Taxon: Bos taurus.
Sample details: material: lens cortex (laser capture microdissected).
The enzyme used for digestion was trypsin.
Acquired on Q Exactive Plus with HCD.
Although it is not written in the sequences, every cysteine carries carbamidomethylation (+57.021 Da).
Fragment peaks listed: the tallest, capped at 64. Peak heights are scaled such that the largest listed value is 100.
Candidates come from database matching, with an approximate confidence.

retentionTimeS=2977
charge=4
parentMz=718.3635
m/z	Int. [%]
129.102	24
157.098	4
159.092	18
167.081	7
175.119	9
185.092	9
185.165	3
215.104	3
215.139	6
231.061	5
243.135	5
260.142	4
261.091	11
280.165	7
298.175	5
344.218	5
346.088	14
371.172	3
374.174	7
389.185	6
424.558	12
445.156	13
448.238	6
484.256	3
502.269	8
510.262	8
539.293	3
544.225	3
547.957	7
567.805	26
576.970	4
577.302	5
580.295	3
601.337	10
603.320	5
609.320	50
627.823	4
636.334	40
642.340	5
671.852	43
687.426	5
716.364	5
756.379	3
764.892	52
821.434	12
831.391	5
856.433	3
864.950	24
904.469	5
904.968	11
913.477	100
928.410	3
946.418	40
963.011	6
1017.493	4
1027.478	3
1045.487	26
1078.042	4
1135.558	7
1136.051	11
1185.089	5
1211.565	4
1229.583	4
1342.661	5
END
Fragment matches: 175.119 [y1], 687.426 [y6], 344.218 [y6 2+], 539.293 [y9 2+], 567.805 [y10 2+], 636.334 [y11 2+], 424.558 [y11 3+], 671.852 [y12 2+], 448.238 [y12 3+], 764.892 [y13 2+], 510.262 [y13 3+], 821.434 [y14 2+], 547.957 [y14 3+], 864.950 [y15 2+], 576.970 [y15 3+], 913.477 [y16 2+], 609.320 [y16 3+], 963.011 [y17 2+], 642.340 [y17 3+], 1078.042 [y19 2+], 1135.558 [y20 2+], 1185.089 [y21 2+], 260.142 [b2], 389.185 [b3], 502.269 [b4], 601.337 [b5], 716.364 [b6], 831.391 [b7], 946.418 [b8], 1045.487 [b9], 1229.583 [b11], 1342.661 [b12], 627.823 [y11-NH3 2+], 756.379 [y13-NH3 2+], 856.433 [y15-NH3 2+], 904.469 [y16-H2O 2+], 904.968 [y16-NH3 2+], 371.172 [b3-H2O], 484.256 [b4-H2O], 928.410 [b8-H2O], 1027.478 [b9-H2O], 1211.565 [b11-H2O], 1017.493 [a9], 157.098 [internal-PS-CO], 167.081 [internal-PS-H2O], 185.092 [internal-PS], 215.104 [internal-VD], 215.139 [internal-EI-CO], 231.061 [internal-DD], 243.135 [internal-EI], 261.091 [internal-ME], 280.165 [internal-PSL-H2O], 298.175 [internal-PSL], 346.088 [internal-DDD], 374.174 [internal-MEI], 445.156 [internal-VDDD], 159.092 [imm W], 577.302 [y15 3+ M+1], 1136.051 [y20 2+ M+1]
Candidate peptides:
#1 KMEIVDDDVPSLWAHGFQDRVASVR (0.99)
Modifications: none; Formula: C126H196N36O39S; Monoisotopic mass: 2869.4181 Da; Mass error: +2.4 ppm; Bond coverage: 17 of 24; From protein: Beta-crystallin B3 (CRYBB3, P19141)